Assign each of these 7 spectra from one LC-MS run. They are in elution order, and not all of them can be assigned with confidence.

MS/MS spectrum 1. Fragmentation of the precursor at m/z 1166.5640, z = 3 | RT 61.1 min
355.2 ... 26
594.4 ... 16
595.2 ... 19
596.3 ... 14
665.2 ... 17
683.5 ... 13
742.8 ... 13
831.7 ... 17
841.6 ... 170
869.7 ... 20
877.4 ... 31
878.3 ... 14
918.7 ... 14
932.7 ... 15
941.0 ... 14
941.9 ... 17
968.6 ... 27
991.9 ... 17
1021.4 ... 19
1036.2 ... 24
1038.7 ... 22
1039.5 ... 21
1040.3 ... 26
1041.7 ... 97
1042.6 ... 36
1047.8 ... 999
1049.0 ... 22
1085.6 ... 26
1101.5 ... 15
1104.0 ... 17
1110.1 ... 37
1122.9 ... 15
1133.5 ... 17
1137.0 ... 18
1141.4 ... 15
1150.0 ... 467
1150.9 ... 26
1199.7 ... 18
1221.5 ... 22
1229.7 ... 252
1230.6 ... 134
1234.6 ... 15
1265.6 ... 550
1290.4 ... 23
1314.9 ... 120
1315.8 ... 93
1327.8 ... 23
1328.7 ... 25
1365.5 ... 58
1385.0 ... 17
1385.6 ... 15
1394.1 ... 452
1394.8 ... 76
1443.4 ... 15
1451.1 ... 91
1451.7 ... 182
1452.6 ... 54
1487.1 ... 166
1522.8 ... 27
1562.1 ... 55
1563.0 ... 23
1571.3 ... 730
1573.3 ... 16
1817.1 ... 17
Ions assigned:
1328.7	y12
1150.0	y20(2+)
1229.7	y21(2+)
1265.6	y22(2+)
1314.9	y23(2+)
1365.5	y24(2+)
1394.1	y25(2+)
1451.7	y26(2+)
1487.1	y27(2+)
1522.8	y28(2+)
1571.3	y29(2+)
1047.8	y29(3+)
1110.1	y31(3+)
968.6	b11
1290.4	b25(2+)
Interpretation: VAGEPAADGTVAC[Carbamidomethyl]PC[Carbamidomethyl]C[Carbamidomethyl]QAPTRPQ[Deamidated]ALSTNLQLSR, low / VAGEPAADGTVAC[Carbamidomethyl]PC[Carbamidomethyl]C[Carbamidomethyl]QAPTRPQALSTN[Deamidated]LQLSR, very low / VAGEPAADGTVAC[Carbamidomethyl]PC[Carbamidomethyl]C[Carbamidomethyl]Q[Deamidated]APTRPQALSTNLQLSR, very low / VAGEPAADGTVAC[Carbamidomethyl]PC[Carbamidomethyl]C[Carbamidomethyl]QAPTRPQALSTNLQ[Deamidated]LSR, very low

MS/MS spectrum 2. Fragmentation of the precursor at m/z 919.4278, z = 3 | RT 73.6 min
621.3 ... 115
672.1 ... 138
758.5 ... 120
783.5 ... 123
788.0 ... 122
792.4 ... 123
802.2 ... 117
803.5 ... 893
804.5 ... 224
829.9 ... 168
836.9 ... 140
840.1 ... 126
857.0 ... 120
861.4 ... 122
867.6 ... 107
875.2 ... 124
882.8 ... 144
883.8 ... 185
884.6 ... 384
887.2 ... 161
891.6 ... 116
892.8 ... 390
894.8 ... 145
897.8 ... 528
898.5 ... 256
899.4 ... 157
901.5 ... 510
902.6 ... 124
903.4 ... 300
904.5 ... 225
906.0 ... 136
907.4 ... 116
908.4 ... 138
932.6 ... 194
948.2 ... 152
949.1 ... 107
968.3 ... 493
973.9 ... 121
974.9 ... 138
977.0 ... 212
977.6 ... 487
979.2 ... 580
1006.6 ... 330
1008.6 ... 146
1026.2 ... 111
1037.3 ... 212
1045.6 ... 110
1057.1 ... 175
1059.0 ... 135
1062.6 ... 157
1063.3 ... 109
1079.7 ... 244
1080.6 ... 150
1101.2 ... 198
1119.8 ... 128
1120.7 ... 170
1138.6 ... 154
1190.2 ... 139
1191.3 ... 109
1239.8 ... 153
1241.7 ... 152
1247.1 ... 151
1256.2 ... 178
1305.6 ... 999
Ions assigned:
803.5	y7
932.6	y8
1079.7	y9
1239.8	y10
1241.7	b11
672.1	b12(2+)
977.0	b17(2+)
1190.2	b21(2+)
968.3	b17-18(2+)
804.5	y7 M+1
1080.6	y9 M+1
Interpretation: AYHEQLSVAEITSSC[Carbamidomethyl]FEPNSQMVK picked at isotope +1, moderate

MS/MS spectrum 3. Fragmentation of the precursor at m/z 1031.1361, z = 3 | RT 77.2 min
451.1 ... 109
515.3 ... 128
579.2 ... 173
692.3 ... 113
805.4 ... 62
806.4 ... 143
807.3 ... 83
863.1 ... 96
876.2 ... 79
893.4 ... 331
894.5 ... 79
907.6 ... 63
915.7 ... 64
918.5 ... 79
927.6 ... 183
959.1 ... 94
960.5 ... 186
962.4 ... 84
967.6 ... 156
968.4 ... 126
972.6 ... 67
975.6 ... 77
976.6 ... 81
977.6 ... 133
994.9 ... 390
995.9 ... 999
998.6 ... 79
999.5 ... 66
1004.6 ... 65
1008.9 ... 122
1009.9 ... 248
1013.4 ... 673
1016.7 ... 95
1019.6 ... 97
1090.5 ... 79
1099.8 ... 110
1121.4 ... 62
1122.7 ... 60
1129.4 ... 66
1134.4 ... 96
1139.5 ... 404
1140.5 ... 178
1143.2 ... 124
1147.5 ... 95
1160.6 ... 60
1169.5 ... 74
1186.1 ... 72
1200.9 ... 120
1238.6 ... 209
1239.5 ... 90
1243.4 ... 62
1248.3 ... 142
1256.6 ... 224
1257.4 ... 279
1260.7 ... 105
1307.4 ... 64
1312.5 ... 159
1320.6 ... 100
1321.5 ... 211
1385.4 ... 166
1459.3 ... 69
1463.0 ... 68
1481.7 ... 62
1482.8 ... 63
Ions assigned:
451.1	y3
579.2	y4
692.3	y5
806.4	y6
893.4	y7
1139.5	y9
1238.6	y10
1481.7	y12
972.6	y16(2+)
1147.5	b10
1260.7	b11
805.4	b14(2+)
976.6	b17(2+)
1099.8	b19(2+)
1143.2	b20(2+)
1256.6	b22(2+)
1320.6	b23(2+)
1385.4	b24(2+)
1121.4	y9-18
998.6	b9-18
967.6	b17-18(2+)
1090.5	b19-18(2+)
807.3	y6 M+1
894.5	y7 M+1
1140.5	y9 M+1
1239.5	y10 M+1
1482.8	y12 M+1
Interpretation: LKEAQNTC[Carbamidomethyl]AMLTTFNEVDMSNIQEM[Oxidation]R picked at isotope +1, moderate / LKEAQNTC[Carbamidomethyl]AMLTTFN[Deamidated]EVDMSNIQEM[Oxidation]R, very low

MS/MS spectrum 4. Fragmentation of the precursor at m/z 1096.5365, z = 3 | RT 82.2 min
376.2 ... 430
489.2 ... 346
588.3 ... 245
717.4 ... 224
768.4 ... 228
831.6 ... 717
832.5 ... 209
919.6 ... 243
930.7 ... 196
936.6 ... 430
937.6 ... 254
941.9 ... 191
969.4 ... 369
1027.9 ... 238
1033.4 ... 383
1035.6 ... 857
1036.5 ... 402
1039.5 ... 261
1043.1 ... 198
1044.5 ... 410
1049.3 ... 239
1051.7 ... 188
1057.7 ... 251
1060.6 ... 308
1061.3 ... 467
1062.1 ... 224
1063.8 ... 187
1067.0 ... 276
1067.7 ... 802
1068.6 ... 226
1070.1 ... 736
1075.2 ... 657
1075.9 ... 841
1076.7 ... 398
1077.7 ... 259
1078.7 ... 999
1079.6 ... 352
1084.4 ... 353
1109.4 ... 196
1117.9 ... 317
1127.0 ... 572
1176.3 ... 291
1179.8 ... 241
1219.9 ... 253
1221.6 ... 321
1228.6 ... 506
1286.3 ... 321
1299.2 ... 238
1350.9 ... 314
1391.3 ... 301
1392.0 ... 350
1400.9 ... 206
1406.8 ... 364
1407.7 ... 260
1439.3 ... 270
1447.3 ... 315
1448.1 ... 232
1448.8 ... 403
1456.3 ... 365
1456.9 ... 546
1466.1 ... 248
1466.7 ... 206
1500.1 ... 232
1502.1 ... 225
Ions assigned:
376.2	y3
489.2	y4
588.3	y5
717.4	y6
831.6	y7
930.7	y8
1044.5	y9
1406.8	y12
969.4	y18(2+)
1033.4	y19(2+)
1176.3	y21(2+)
936.6	b8
1035.6	b9
1221.6	b10
1228.6	b22(2+)
1456.3	b26(2+)
1500.1	b27(2+)
1039.5	b19-18(2+)
832.5	y7 M+1
937.6	b8 M+1
1036.5	b9 M+1
1407.7	y12 M+1
Interpretation: LNDHFPLVVWQTGSGTQTNM[Oxidation]NVNEVISNR picked at isotope +1, moderate

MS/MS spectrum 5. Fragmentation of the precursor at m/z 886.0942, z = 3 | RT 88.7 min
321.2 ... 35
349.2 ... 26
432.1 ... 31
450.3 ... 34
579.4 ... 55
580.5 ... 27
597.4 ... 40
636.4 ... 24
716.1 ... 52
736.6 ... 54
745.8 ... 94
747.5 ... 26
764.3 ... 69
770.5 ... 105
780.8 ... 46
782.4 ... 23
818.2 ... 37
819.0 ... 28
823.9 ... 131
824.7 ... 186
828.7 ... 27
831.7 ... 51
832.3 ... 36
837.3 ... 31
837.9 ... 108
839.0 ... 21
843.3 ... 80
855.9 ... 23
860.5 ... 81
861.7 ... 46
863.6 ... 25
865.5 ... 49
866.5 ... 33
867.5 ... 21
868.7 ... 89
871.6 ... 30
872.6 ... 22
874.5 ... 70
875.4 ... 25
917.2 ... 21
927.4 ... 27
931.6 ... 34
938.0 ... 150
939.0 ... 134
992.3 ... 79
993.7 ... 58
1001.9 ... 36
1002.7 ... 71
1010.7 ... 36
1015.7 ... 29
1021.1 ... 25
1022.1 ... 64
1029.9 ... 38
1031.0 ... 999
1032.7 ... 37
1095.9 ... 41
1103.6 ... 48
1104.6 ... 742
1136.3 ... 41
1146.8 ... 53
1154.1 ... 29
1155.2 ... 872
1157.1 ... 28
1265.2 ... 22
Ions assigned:
745.8	y7
860.5	y8
931.6	y9
823.9	y15(2+)
938.0	y17(2+)
1031.0	y19(2+)
770.5	y21(3+)
349.2	b4
450.3	b5
597.4	b6
782.4	b8
863.6	b16(2+)
432.1	b5-18
Interpretation: GAGYTFGQDISETFNHAN[Deamidated]GLTLVSR, low

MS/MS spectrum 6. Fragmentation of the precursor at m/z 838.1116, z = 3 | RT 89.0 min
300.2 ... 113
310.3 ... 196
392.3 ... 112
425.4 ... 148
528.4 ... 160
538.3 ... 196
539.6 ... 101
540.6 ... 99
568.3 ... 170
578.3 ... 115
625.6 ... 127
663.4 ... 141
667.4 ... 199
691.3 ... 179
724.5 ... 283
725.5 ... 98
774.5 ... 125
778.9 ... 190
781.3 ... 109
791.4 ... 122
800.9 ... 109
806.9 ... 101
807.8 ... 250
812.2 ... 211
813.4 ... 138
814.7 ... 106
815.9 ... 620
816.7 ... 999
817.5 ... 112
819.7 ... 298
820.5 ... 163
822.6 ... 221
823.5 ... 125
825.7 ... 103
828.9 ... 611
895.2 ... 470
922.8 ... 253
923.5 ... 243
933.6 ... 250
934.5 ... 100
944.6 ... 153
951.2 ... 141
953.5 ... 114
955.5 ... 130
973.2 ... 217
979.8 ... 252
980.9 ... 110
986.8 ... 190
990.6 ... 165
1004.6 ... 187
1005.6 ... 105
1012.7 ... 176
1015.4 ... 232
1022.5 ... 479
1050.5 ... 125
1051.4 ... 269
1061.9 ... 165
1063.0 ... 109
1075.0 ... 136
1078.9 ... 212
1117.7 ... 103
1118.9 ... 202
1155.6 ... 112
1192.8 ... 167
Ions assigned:
568.3	y5
667.4	y6
933.6	y8
1004.6	y9
1117.7	y10
951.2	y18(2+)
986.8	y19(2+)
1022.5	y20(2+)
1078.9	y21(2+)
923.5	b18(2+)
973.2	b19(2+)
934.5	y8 M+1
1005.6	y9 M+1
Interpretation: K[Carboxymethyl]GLIAAIC[Carbamidomethyl]AGPTALLAHEVGFGC[Carbamidomethyl]K, very low

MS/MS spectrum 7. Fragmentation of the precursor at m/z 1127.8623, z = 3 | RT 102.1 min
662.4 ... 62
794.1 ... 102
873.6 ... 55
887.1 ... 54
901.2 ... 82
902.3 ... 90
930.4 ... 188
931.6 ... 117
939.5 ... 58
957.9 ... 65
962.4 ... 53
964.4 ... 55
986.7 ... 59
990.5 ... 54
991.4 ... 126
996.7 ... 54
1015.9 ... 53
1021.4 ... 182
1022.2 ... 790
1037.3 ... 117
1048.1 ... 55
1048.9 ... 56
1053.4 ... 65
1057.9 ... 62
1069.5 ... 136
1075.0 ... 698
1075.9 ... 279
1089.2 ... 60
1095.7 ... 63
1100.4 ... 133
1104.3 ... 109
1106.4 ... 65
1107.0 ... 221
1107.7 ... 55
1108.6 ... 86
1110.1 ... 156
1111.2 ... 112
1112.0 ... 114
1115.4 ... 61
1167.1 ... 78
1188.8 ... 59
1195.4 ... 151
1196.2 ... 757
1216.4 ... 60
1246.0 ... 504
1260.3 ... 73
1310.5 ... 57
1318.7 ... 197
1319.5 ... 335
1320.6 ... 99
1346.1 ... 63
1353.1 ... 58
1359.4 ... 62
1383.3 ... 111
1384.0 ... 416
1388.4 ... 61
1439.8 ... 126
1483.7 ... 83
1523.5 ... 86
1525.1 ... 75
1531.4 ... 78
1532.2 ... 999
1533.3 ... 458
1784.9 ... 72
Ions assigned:
662.4	y5
930.4	y8
901.2	y16(2+)
986.7	y18(2+)
1037.3	y19(2+)
1167.1	y21(2+)
1195.4	y22(2+)
1318.7	y24(2+)
1383.3	y25(2+)
1439.8	y26(2+)
1532.2	y28(2+)
1075.0	y29(3+)
1104.3	y30(3+)
991.4	b9
1246.0	b24-18(2+) or b24-17(2+)
Interpretation: ASC[Carbamidomethyl]PSLEFVGLM[Oxidation]TIGSFGHDLSQGPNPDFQR picked at isotope +1, high
PTMs: carbamidomethylation on C3 and oxidation on M12
Order taken from the database: P4-S5, F8-V9, L11-M12, I14-G15, S16-Q23, G24-N26, P27-R31

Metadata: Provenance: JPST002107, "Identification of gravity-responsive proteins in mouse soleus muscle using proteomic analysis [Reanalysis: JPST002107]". Origin (species): Mus musculus. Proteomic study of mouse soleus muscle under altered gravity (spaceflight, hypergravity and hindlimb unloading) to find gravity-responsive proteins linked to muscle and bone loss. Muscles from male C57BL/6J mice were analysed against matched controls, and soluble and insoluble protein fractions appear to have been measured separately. Soleus muscle proteins, apparently split into soluble and insoluble fractions, tryptic digestion, LC-MS/MS data-dependent acquisition on LTQ Orbitrap Elite; Mascot search against UniProt, 1% FDR; label-free quantification in Progenesis. The digestion used trypsin. Fragmentation: CID; instrument: LTQ Orbitrap Elite. Fragment tolerance: 0.5 m/z.